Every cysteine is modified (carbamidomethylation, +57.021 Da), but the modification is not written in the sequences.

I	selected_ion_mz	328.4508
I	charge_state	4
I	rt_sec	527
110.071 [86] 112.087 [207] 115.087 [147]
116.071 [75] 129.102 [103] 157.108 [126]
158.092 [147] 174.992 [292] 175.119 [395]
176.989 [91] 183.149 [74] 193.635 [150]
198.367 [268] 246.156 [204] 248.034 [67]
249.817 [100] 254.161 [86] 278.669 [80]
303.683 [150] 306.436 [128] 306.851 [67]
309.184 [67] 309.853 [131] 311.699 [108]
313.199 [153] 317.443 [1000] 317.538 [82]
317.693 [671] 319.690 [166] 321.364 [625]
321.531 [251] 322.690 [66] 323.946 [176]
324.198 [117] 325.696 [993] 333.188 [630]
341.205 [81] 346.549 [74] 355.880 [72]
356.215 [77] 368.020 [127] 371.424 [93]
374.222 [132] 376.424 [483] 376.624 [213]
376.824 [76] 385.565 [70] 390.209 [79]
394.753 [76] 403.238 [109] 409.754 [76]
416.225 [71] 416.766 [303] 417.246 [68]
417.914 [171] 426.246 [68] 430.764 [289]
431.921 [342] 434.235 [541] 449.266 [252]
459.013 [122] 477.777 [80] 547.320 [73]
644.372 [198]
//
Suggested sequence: RRTPRPLTSAR
Confidence: 99%
PTMs: none
Explained intensity: 38%
Source protein: Ribosomal RNA processing protein 1 homolog A (RRP1, P56182)
Precursor neutral mass: 1309.774 Da
Stretches of unproven order: P4-R5
Identified fragments: imm R-NH3 = 112.087, b(2)++ = 157.108, y(1)-NH3+ = 158.092, y(1)+ = 175.119, y(2)+ = 246.156, y(6)++ = 322.690, parent-H2O++++ = 323.946, parent-H2O++++ iso1 = 324.198, b(5)-NH3++ = 325.696, y(3)+ = 333.188, b(9)+++ = 355.880, b(9)+++ iso1 = 356.215, b(6)-NH3++ = 374.222, y(10)+++ = 385.565, y(4)-H2O+ = 416.225, b(7)-NH3++ = 430.764, y(4)+ = 434.235, y(8)++ = 449.266, y(5)+ = 547.320, y(6)+ = 644.372

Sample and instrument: organism=Homo sapiens. Sample details: strain: HEK293; material: cells; fraction: 04. The digest was prepared with trypsin. The peptide ions were fragmented by HCD.